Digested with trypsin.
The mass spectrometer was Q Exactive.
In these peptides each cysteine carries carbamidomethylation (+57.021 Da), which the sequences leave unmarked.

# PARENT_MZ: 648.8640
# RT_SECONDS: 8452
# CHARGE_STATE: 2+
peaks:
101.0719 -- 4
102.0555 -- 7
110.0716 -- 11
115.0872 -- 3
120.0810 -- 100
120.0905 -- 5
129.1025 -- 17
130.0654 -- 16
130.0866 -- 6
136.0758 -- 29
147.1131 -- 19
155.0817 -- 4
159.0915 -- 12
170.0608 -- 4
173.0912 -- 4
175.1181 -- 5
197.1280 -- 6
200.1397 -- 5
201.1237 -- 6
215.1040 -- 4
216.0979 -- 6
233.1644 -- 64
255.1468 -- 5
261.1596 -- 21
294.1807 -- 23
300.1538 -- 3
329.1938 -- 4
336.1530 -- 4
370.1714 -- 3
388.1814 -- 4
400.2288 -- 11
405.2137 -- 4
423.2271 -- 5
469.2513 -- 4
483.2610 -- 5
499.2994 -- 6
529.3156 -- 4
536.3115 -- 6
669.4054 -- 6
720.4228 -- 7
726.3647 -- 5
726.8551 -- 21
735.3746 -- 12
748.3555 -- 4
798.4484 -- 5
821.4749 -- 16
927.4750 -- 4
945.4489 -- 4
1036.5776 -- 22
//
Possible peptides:
- FLSQTAILEFK: leaning, 75%
- FISQTAILEFK: doubtful, 20%
The I/L forms fit the peaks equally well.
Measured neutral mass: 1295.713 Da
Matched peaks for the first candidate: 120.0810 -> imm F; 233.1644 -> a2; 294.1807 -> y2; 1036.5776 -> y9; 261.1596 -> b2; 147.1131 -> y1; 129.1025 -> y1-H2O; 821.4749 -> y7; 102.0555 -> imm E; 720.4228 -> y6; 536.3115 -> y4; 130.0866 -> y1-NH3; 201.1237 -> int. LS; 216.0979 -> int. SQ; 423.2271 -> y3; 173.0912 -> int. TA; 405.2137 -> y3-H2O; 155.0817 -> int. TA-H2O; 101.0719 -> imm Q; 388.1814 -> int. SQTA